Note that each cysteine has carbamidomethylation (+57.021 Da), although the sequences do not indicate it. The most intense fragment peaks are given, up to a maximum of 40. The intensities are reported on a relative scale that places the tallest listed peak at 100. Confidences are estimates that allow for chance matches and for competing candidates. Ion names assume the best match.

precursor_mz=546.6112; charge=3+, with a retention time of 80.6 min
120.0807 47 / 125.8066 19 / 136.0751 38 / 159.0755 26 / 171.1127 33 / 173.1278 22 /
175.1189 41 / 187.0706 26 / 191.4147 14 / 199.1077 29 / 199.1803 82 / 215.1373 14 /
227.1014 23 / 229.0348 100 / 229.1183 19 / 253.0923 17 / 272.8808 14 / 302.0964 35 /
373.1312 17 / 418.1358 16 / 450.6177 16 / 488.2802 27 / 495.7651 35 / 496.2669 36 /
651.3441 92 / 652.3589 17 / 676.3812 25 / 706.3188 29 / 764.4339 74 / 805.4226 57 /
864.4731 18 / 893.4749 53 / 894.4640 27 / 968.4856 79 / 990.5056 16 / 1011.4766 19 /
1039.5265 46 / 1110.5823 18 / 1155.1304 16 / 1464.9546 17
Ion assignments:
y1	175.1189
y5	676.3812
y6	805.4226
y7	968.4856
y8	1039.5265
a2	199.1803
int(DAD)	302.0964
imm. Y	136.0751
Top hit: LLDADAAYEELMKR (99%)
Modified residues: none
Elemental formula: C71H116N18O24S
Precursor mass error: -0.8 ppm
Backbone bonds with an ion: 5 of 13
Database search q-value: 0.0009
Protein's organism: Homo sapiens

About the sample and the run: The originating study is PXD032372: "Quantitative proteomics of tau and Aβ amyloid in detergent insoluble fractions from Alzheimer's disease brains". Material from Homo sapiens was analysed. The sample: material: frontal cortex; clinical group: Alzheimer's disease. Proteins were digested with trypsin. Instrument used: Orbitrap Eclipse. Fragmentation used: HCD.